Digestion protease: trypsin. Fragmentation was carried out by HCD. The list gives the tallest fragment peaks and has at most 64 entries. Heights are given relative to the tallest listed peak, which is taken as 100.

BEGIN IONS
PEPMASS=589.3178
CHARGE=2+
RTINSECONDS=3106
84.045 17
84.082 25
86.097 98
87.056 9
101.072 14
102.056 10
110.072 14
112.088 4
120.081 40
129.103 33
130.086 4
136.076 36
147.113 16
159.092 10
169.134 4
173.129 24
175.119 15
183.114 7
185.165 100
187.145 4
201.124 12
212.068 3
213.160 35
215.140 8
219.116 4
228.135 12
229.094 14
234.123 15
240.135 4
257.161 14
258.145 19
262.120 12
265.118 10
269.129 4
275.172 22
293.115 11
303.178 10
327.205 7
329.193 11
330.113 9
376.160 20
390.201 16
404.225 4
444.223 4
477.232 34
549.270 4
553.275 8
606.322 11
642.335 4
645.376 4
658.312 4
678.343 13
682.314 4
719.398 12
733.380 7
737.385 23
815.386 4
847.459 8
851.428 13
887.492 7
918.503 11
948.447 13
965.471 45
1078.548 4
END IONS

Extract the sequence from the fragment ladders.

Neutral precursor mass: 1176.621 Da, from m/z 589.3178 at charge 2+.

We read the y series from the C-terminus, starting from water plus a proton (19.018):
y1 147.113: +128.095 = K
y2 275.172: +128.059 = Q
y3 390.201: +115.029 = tentatively D
y4 477.232: +87.031 = S
y6 737.385: +260.153 = possibly F + L/I (order not shown)
y7 851.428: +114.043 = N
y8 965.471: +114.043 = N
y9 1078.548: +113.077 = L/I
From the end of the y ladder to the whole peptide (MH+): 99.08 = V

The b-ion series, read from the N-terminus, with a start of 1.007 (one proton):
b2 213.160: +212.153 = possibly L/I + V (order not shown)
b3 327.205: +114.045 = N

Sequence with mass gaps: VLNN[260.153 Da]S[115.029 Da]QK. Mass does not tell L from I, so L stands for either.

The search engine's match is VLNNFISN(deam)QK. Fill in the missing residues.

260.153 = FI (calculated 260.152)
115.029 = N(deam) (calculated 115.027)
The peptide's calculated mass is 1176.614 Da.

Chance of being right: 99%
Interpreted peaks: Q-NH3 immonium at 84.05, K-NH3 immonium at 84.08, L/I immonium at 86.10, N immonium at 87.06, Q immonium at 101.07, F immonium at 120.08, y1-H2O at 129.10, y1-NH3 at 130.09, y1 at 147.11, int(IS-CO) at 173.13, int(IS-H2O) at 183.11, a2 at 185.17, int(IS) at 201.12, b2 at 213.16, int(LN) at 228.14, int(NN) at 229.09, int(NF-CO) at 234.12, y2-H2O at 257.16, y2-NH3 at 258.15, int(NF) at 262.12, y2 at 275.17, b3 at 327.21, int(NNF) at 376.16, y3 at 390.20, y4 at 477.23, y6 at 737.39, y7 at 851.43, y8-NH3 at 948.45, y8 at 965.47, y9 at 1078.55